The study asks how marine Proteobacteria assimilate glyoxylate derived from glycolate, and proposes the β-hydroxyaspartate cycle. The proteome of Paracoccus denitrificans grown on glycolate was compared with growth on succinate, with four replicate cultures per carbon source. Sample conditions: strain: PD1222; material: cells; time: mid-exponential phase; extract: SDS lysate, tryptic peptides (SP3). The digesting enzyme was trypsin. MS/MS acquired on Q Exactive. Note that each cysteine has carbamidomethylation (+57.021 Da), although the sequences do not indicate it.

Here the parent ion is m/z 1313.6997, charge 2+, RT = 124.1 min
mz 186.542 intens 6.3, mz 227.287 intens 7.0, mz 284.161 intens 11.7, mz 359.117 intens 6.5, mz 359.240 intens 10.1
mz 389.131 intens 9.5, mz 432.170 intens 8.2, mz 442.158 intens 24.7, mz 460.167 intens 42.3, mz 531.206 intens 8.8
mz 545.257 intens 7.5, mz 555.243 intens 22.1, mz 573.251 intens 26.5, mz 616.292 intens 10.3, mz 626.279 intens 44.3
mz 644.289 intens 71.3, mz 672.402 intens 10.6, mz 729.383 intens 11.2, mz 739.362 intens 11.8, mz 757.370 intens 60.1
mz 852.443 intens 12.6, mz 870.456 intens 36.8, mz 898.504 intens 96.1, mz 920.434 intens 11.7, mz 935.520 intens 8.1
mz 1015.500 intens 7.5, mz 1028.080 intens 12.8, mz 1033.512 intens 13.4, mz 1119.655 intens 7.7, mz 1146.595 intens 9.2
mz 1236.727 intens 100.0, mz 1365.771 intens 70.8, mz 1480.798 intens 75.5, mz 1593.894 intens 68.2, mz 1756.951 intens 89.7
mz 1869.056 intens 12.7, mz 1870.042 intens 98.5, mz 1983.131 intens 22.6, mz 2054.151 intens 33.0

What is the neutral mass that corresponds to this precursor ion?
Multiplying (m/z − 1.00728) by 2 gives a neutral mass of 2625.385 Da.

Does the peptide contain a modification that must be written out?
Negative.

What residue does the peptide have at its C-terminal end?
That is arginine (R).

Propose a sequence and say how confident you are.
TGDDAIAILYLDEPLKPEALEALR (0.99)

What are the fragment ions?
359.117	int(GDDA)
359.240	y3
389.131	b4
432.170	a5
442.158	b5-H2O
460.167	b5
545.257	a6
555.243	b6-H2O
573.251	b6
616.292	a7
626.279	b7-H2O
644.289	b7
672.402	y6
739.362	b8-H2O
757.370	b8
852.443	b9-H2O
870.456	b9
898.504	y8
935.520	y16++
1015.500	b10-H2O
1033.512	b10
1119.655	y20++
1146.595	b11
1236.727	y11
1365.771	y12
1480.798	y13
1593.894	y14
1756.951	y15
1870.042	y16
1983.131	y17
2054.151	y18

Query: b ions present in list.
b4, b5, b6, b7, b8, b9, b10 and b11.

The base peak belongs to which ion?
Identity of m/z 1236.727: y11 - the last 11 residues (PLKPEALEALR), charge 1+.

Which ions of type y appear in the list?
y3, y6, y8, y11, y12, y13, y14, y15, y16, y17, y18 and y20.

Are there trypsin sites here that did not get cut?
No missed cleavages.